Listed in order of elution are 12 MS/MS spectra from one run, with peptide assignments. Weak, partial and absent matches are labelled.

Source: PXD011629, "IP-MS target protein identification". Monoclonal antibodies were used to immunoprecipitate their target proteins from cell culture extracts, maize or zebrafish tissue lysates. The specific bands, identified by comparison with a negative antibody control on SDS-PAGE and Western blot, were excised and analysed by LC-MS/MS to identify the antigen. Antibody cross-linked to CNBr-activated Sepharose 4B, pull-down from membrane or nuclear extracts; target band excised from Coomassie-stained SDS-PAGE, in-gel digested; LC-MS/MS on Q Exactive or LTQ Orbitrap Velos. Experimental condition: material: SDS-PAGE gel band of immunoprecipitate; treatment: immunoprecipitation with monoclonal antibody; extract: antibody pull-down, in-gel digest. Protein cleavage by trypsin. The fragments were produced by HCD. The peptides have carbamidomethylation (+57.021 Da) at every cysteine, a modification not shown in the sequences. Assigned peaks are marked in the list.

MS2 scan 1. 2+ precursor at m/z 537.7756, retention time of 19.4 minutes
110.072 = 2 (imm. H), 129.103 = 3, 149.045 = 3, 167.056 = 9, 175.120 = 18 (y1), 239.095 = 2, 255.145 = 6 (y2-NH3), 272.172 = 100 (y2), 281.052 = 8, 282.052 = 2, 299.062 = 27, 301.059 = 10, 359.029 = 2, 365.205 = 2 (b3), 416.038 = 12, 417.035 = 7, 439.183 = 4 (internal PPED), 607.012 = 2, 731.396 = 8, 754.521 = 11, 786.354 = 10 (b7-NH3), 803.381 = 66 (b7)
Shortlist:
1. RAHPPEDPR	good, 90%
Modifications: none
Mass error: +0.0 ppm
Backbone bonds with an ion: 3 of 8
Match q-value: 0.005
Protein's organism: Homo sapiens
Residues whose order the peaks leave open: R1-H3, P4-D7

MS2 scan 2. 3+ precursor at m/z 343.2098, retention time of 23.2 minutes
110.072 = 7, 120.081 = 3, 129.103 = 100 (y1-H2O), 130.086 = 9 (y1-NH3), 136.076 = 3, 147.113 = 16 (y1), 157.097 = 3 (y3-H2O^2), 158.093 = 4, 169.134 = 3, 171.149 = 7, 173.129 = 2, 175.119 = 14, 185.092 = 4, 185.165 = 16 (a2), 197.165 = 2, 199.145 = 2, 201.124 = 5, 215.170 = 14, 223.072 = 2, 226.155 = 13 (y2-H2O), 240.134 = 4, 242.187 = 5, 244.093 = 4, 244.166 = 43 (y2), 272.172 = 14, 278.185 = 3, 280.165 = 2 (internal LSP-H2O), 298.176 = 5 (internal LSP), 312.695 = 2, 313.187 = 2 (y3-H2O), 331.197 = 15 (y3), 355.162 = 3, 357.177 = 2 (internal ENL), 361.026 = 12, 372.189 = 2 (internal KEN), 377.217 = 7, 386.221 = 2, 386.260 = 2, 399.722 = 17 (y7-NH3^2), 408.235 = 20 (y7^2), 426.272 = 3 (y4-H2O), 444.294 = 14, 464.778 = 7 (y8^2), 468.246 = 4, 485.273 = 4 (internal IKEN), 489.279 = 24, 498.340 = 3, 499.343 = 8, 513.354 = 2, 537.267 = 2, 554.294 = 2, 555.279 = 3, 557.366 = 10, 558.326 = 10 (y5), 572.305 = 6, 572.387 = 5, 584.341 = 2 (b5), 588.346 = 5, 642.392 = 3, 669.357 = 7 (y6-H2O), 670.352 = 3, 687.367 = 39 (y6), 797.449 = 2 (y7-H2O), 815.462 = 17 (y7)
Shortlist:
1. VIKENLSPK	firm, 99%
Modifications: none
Mass error: +0.2 ppm
Backbone bonds with an ion: 8 of 8
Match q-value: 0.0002
Protein's organism: Homo sapiens
Residues whose order the peaks leave open: none

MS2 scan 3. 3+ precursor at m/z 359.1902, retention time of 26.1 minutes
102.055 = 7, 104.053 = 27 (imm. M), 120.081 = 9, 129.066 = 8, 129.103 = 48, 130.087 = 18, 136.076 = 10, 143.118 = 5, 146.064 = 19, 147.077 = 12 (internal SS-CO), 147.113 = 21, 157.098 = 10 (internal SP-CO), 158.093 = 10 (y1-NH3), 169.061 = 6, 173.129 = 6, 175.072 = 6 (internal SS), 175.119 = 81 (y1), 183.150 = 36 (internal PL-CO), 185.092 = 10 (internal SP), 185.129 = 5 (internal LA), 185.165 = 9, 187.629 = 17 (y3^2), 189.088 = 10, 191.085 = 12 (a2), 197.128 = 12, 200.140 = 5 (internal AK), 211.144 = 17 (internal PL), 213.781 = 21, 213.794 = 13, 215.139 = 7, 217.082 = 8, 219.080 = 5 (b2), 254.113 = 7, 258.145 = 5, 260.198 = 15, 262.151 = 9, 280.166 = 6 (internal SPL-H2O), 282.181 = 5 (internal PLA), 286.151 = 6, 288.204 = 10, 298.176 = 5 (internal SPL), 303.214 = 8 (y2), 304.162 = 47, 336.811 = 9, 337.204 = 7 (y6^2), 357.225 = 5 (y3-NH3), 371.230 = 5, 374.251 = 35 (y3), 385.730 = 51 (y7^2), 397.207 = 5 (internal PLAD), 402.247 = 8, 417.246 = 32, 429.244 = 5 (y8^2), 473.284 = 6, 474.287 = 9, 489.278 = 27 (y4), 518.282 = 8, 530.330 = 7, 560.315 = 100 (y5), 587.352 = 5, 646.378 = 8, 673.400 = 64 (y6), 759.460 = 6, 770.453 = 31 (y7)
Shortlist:
1. MSSPLADAKR	firm, 99%
Modifications: none
Mass error: -0.4 ppm
Backbone bonds with an ion: 8 of 9
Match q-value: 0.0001
Residues whose order the peaks leave open: M1-S2

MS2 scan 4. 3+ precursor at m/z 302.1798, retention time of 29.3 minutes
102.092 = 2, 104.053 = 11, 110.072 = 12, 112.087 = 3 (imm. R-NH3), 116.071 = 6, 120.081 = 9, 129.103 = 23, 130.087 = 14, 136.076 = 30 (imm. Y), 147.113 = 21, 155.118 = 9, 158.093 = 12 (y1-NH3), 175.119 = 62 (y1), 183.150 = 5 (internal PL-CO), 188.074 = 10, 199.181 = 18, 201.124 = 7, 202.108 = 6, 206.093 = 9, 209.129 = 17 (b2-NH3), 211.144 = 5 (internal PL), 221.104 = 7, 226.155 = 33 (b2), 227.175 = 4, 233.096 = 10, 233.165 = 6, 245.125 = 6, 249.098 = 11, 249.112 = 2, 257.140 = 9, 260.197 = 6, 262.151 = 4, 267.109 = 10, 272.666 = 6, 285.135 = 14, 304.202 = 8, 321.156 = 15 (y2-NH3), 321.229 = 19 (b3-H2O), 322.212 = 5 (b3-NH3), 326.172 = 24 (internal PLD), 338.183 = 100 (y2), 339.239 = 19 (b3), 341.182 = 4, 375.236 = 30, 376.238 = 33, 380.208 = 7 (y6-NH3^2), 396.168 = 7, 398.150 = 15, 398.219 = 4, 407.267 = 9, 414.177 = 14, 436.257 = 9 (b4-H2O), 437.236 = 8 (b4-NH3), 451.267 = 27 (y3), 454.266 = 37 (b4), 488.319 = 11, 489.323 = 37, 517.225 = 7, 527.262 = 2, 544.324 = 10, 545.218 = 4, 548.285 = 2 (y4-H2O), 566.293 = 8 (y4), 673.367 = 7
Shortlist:
1. KPLDLYR	firm, 99%
Modifications: none
Mass error: -0.3 ppm
Backbone bonds with an ion: 5 of 6
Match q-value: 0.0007
Protein's organism: Homo sapiens
Residues whose order the peaks leave open: K1-P2

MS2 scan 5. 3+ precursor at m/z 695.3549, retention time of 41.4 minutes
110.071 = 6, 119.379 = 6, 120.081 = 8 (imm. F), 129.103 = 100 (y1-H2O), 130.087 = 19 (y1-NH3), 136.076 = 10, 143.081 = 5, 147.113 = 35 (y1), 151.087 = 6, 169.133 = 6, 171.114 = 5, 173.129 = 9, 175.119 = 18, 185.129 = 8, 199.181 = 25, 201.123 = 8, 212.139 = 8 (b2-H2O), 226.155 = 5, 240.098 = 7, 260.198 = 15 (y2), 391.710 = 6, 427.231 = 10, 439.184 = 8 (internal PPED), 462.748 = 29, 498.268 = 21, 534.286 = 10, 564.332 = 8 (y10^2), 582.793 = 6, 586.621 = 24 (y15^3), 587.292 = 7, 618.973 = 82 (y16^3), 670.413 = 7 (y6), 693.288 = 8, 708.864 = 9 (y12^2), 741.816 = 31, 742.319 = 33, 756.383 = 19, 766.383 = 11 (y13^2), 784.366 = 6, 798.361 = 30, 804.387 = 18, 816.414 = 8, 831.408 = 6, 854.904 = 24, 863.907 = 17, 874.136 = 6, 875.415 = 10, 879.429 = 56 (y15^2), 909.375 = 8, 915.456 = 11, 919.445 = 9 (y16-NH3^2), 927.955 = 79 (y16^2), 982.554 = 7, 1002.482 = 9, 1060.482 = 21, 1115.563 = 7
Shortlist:
1. KTPPEDCEGPFRPAEILK	good, 90%
Modifications: only the fixed ones
Mass error: +1.0 ppm
Backbone bonds with an ion: 8 of 17
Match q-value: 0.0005
Protein's organism: Homo sapiens
Residues whose order the peaks leave open: K1-T2, P4-E5, C7-E8, G9-R12, P13-I16

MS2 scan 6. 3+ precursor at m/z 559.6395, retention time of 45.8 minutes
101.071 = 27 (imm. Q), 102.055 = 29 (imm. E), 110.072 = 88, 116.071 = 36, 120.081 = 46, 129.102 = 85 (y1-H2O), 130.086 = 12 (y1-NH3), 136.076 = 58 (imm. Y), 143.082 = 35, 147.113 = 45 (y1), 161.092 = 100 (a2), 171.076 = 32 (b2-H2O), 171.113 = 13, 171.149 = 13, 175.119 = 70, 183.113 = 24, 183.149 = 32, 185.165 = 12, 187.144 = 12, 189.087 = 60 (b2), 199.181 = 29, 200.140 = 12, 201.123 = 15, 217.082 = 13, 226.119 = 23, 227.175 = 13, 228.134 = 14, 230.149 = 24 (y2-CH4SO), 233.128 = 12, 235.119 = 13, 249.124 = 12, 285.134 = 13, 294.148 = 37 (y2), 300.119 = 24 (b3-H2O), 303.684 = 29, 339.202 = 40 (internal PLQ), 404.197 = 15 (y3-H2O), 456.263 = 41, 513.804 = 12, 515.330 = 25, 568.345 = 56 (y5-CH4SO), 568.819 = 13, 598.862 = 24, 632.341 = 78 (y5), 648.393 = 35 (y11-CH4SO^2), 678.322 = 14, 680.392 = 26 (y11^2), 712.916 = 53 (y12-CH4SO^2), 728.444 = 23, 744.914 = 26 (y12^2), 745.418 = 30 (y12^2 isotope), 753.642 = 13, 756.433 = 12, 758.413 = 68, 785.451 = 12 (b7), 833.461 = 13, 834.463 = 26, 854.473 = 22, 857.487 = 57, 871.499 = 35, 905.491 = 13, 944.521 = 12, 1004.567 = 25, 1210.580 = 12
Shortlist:
1. TSEVVRLPYPLQM(ox)K	good, 90%
Modifications: oxidation on M13
Mass error: -0.0 ppm
Backbone bonds with an ion: 6 of 13
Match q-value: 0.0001
Protein's organism: Homo sapiens
Residues whose order the peaks leave open: T1-S2, V4-L7, P8-Y9, P10-Q12

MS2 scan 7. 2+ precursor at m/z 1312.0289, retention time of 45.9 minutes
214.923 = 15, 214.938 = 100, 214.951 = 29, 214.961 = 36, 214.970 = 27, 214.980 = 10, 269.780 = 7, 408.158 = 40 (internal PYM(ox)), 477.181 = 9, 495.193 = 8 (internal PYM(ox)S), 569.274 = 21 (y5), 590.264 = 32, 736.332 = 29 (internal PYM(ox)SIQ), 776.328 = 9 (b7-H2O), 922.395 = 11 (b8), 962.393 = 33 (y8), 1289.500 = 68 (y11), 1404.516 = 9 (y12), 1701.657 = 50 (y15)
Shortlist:
1. GEPYM(ox)SIQPAEDPDDYDDGFSMK	tentative, 60%

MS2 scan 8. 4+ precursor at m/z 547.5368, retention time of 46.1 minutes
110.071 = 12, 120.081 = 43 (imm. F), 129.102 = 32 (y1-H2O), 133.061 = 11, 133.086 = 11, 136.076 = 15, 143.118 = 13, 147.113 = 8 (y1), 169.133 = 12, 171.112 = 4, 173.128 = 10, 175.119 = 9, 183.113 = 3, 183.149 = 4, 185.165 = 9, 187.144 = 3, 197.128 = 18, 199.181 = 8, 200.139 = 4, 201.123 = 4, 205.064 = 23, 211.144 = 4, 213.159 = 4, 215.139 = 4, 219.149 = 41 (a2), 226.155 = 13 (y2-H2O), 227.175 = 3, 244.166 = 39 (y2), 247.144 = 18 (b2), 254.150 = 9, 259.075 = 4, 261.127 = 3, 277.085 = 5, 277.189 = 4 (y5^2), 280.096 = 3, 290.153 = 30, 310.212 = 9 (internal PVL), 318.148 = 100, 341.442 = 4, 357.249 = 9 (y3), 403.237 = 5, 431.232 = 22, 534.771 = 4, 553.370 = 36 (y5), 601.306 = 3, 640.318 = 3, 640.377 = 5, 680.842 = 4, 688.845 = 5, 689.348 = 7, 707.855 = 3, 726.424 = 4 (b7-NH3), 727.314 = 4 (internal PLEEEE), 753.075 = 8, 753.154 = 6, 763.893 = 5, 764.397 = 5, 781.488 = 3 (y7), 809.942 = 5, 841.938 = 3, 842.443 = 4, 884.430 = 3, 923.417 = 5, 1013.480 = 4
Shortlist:
1. FVASKPLEEEEM(ox)EVPVLPK	good, 90%
Modifications: oxidation on M12
Mass error: +0.0 ppm
Backbone bonds with an ion: 6 of 18
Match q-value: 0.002
Protein's organism: Homo sapiens
Residues whose order the peaks leave open: F1-V2, A3-M12, E13-V14, P15-V16

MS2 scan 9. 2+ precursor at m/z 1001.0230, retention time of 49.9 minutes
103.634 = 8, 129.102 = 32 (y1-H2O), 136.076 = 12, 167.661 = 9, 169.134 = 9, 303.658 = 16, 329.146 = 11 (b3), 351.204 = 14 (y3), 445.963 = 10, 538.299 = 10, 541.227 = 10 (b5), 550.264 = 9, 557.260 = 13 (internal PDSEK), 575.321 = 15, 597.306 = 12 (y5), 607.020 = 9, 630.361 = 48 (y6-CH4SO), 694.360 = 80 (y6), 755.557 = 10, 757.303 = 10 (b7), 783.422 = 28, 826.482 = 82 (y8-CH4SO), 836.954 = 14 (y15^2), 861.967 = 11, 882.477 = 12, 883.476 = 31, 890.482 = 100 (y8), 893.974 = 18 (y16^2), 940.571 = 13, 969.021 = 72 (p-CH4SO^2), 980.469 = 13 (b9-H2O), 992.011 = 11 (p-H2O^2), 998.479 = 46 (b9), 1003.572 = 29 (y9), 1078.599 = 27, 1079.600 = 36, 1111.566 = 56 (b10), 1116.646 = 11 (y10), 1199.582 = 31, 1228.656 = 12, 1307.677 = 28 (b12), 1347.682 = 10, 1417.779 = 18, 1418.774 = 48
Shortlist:
1. VDNPDSEKLIPVPM(ox)VGFK	firm, 99%
Modifications: oxidation on M14
Mass error: +1.3 ppm
Backbone bonds with an ion: 10 of 17
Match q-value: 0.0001
Protein's organism: Homo sapiens
Residues whose order the peaks leave open: V1-D2, P4-D5, S6-E7, P11-V12, M14-V15, G16-K18

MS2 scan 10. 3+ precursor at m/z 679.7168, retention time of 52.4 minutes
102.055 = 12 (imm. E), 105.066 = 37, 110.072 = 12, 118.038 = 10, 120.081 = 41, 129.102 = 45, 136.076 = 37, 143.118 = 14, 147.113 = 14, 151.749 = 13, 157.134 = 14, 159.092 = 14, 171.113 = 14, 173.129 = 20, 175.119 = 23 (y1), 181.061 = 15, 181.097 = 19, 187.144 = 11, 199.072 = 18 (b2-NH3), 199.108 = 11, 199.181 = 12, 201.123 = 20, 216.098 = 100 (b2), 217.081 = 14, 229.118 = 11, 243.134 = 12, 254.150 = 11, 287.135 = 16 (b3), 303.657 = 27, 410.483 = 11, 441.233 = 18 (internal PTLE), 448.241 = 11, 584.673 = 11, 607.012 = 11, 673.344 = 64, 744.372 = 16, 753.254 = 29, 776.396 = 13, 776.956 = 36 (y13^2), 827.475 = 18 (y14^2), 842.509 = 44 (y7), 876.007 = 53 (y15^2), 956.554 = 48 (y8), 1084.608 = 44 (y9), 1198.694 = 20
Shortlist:
1. SQAPTLELLQNPKEVLTR	good, 90%
Modifications: none
Mass error: +1.0 ppm
Backbone bonds with an ion: 8 of 17
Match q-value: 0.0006
Protein's organism: Homo sapiens
Residues whose order the peaks leave open: S1-Q2, L6-L9, P12-T17

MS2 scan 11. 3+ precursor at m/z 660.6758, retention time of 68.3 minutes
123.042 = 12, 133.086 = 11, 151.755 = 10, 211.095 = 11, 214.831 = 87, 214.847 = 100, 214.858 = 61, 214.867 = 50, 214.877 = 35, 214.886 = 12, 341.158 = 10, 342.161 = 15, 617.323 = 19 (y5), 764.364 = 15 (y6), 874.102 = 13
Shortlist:
1. IAEFFPDAVLIM(ox)LDNQK	tentative, 60%

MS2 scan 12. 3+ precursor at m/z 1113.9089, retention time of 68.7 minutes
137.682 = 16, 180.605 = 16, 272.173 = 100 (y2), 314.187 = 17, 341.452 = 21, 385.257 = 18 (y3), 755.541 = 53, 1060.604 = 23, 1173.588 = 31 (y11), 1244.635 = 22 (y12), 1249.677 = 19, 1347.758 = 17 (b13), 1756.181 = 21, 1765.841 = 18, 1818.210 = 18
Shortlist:
1. TSVPPQEPVSIIVPIIYDM(ox)ASGTTQQADIPR	tentative, 60%